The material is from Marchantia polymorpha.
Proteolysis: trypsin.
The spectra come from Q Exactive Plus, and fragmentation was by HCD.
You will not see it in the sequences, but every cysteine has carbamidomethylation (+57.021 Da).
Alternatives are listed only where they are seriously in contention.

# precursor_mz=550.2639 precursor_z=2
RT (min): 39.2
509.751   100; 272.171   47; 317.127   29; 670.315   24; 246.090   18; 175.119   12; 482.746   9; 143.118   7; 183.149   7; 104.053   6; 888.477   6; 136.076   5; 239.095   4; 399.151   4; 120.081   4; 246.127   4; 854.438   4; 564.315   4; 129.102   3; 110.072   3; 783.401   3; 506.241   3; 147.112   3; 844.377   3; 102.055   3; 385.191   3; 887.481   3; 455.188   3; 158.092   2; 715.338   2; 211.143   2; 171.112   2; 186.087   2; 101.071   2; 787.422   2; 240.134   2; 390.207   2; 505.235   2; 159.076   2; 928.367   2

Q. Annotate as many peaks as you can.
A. y1 175.119; y2 272.171; y6 670.315; y7 783.401; y8 854.438; b2 246.090; b3 317.127; y1-NH3 158.092; int(LP-CO) 183.149; int(NA) 186.087; int(LP) 211.143; int(PADD) 399.151; imm M 104.053

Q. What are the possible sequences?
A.
- MNALPADDPR, very strong

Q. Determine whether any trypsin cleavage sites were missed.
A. Zero missed sites.

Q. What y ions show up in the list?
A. y1, y2, y6, y7 and y8.

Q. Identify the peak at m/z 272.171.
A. m/z 272.171 represents y2, namely the last 2 residues (PR), charge 1+.